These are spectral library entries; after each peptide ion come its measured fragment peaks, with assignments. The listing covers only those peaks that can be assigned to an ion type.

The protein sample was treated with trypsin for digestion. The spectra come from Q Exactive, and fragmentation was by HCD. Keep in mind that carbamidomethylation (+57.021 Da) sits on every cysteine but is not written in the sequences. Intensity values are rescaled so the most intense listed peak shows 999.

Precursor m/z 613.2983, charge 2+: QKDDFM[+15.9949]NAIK
129.103; 999 y1-H2O,
130.086; 326 y1-NH3,
147.113; 459 y1,
239.150; 356 b2-H2O,
240.134; 340 b2-NH3,
260.196; 240 y2,
331.234; 111 y3,
355.160; 97 b3-NH3,
445.275; 109 y4,
475.197; 100 b8-NH3++,
549.273; 89 y9++,
604.291; 314 precursor-H2O++,
604.790; 369 precursor-NH3++,
739.382; 166 y6,
854.400; 179 y7,
878.341; 107 b7-NH3,
905.434; 375 y8-CH4SO,
969.441; 421 y8
Confidence: 0.99